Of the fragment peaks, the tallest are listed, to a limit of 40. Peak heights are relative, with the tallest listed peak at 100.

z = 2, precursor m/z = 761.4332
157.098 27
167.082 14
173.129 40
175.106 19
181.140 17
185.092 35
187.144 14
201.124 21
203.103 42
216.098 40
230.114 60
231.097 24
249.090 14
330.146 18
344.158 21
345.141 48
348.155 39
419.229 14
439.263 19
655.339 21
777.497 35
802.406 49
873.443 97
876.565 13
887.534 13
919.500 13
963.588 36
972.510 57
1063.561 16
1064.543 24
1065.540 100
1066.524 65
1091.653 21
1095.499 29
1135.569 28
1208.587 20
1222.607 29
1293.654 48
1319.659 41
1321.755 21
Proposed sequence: TVTEQSVIIEQLR(+6)
Estimated confidence: almost certain
Other possibilities: none close
Mods: a heavy SILAC label on R13; Calculated monoisotopic mass: 1520.8506 Da; Precursor error: +0.9 ppm; Bond coverage: 6 of 12; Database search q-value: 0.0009; Source protein: Sodium channel and clathrin linker 1 (SCLT1, Q96NL6); Position in protein: 213-225; Taxon: Homo sapiens; Precursor neutral mass: 1520.852 Da
Labelled peaks: 173.129 a2; 181.140 y1; 201.124 b2; 777.497 y6; 876.565 y7; 963.588 y8; 1091.653 y9; 1321.755 y11

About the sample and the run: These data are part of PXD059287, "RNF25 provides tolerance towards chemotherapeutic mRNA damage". The sample was obtained from Homo sapiens. Conditions of this sample: strain: HAP1; material: cells; dose: 5 µM; time: 4 hours; extract: diGly (ubiquitin remnant) peptide enrichment. Enzymatic digestion was performed using trypsin. Spectra from Q Exactive Plus, fragmentation method HCD.